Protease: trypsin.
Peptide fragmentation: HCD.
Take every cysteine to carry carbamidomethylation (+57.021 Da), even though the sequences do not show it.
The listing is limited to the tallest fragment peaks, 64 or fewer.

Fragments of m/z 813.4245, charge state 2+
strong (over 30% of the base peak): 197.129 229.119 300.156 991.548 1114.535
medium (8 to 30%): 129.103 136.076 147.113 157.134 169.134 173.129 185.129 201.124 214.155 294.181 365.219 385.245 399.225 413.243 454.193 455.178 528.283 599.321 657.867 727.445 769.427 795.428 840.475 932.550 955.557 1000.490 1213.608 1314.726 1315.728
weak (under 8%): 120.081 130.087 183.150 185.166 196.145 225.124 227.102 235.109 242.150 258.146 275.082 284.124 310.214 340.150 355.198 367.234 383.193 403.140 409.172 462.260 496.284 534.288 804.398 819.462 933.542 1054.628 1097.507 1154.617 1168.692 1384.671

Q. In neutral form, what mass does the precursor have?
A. The calculation (m/z − 1.00728) × 2 returns 1624.834 Da.

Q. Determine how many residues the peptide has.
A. Peptide length = 15 residues.

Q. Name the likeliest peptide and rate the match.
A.
* LDALVNCAGIAYAFK (high, 99%)

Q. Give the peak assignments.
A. {"b3": 300.156, "b2": 229.119, "y10": 1114.535, "y11": 1213.608, "y5": 599.321, "y9": 1000.490, "y7": 769.427, "y4": 528.283, "a4": 385.245, "imm(Y)": 136.076, "y1": 147.113, "y3": 365.219, "b4": 413.243, "y8": 840.475, "internal DALV": 399.225, "y2": 294.181, "a2": 201.124, "internal AL": 185.129, "y1-H2O": 129.103, "internal AL-CO": 157.134, "imm(F)": 120.081, "y1-NH3": 130.087, "internal NCAG": 403.140, "y10-NH3": 1097.507, "internal NC": 275.082, "internal AGI": 242.150, "internal AY": 235.109}
Likely also present: VPLPEGVIATISTAQK, 2+, precursor 812.47. Ions: b2 197.129, b3 310.214, y5 534.288, y8 819.462, y13 1314.726